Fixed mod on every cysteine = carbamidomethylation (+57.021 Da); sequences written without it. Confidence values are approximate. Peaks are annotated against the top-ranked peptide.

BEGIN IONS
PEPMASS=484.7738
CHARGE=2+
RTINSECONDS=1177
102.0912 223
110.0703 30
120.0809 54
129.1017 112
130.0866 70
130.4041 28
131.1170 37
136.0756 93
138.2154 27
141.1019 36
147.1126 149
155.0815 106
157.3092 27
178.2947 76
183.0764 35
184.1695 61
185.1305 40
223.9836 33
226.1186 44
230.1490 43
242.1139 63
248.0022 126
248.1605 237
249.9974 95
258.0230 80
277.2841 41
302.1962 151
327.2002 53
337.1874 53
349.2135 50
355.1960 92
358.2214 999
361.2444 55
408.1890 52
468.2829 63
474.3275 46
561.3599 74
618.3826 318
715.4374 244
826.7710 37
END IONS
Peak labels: {"y1-H2O+": 129.1017, "y1-NH3+": 130.0866, "y1+": 147.1126, "a2+": 155.0815, "b2+": 183.0764, "a3+": 226.1186, "y2-H2O+": 230.1490, "internal-PGS": 242.1139, "y2+": 248.1605, "y7-H2O++": 349.2135, "internal-PGSI": 355.1960, "y7++": 358.2214, "y3+": 361.2444, "b5+": 408.1890, "internal-PGSII": 468.2829, "y4+": 474.3275, "y5+": 561.3599, "y6+": 618.3826, "y7+": 715.4374}
Proposed sequence: [Gln->pyro-Glu]-QAAPGSIITK
Chance of being right: 0.99
Modified residues: cyclisation to pyroglutamate on the N-terminus
Theoretical neutral mass: 967.5338 Da
Mass error: -0.8 ppm
Matched intensity: 67%
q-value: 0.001

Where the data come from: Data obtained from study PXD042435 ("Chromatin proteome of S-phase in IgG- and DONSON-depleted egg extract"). Sample: Xenopus laevis. Chromatin isolated, run 1 cm on 5-20% gradient gel, cut into 10 bands, in-gel trypsin digestion, nano LC-MS/MS 30 min gradient on Orbitrap Fusion Lumos, data-dependent acquisition. Sample details: material: egg extract replicating chromatin; fraction: band 03. Proteins were subjected to digestion with trypsin. Spectrometer: Orbitrap Fusion Lumos.